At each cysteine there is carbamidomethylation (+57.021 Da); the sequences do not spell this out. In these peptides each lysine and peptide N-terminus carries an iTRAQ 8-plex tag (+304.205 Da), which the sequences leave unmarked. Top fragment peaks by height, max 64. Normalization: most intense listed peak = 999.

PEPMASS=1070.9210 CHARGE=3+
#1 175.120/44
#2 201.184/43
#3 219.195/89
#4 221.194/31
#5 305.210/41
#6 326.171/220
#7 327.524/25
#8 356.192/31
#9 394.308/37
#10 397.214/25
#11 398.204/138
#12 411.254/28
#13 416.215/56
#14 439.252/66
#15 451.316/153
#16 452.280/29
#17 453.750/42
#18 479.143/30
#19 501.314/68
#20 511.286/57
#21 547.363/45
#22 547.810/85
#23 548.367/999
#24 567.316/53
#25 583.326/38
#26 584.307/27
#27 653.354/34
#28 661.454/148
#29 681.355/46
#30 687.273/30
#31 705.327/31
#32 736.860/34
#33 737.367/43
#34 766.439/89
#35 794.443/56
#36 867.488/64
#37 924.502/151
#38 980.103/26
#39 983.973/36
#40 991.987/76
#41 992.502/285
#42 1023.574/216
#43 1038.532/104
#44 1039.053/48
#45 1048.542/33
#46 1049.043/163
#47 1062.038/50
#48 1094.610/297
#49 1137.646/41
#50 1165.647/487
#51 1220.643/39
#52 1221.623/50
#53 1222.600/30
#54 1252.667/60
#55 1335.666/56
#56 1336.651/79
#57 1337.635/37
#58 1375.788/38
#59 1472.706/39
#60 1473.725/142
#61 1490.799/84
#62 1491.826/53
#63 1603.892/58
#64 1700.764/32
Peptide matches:
1) FNSLTGVAAPLDIQNIDTDM[Oxidation]IIPK, 99%
Modifications: oxidation on M20 | Precursor error: -1.7 ppm | Bond coverage: 16 of 23 | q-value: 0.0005 | Neutral mass: 3209.741 Da | Order not fixed by the main ion series: N2-S3, P10-L11, Q14-I16, T18-I21
Assigned peaks: y1 at 451.316, y2 at 548.367, y3 at 661.454, y7 at 1137.646, y8 at 1252.667, b1 at 452.280, b3 at 653.354, b4 at 766.439, b5 at 867.488, b6 at 924.502, b7 at 1023.574, b8 at 1094.610, b9 at 1165.647, b11 at 1375.788, b12 at 1490.799, b13 at 1603.892, PLD internal at 326.171, IQN internal at 356.192, NSLT internal at 416.215, PLDI internal at 439.252, DTDM[Oxidation] internal at 479.143, PLDIQN internal at 681.355, intact tag at 305.210

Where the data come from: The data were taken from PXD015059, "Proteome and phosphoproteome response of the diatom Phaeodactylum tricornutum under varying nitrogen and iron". Source organism: Phaeodactylum tricornutum. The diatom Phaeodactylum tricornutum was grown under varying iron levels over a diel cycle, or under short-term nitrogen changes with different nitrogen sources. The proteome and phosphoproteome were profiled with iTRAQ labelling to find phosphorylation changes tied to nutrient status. Sample details: material: cells. Proteins were cut into peptides with trypsin. The mass spectrometer was LTQ Orbitrap Velos.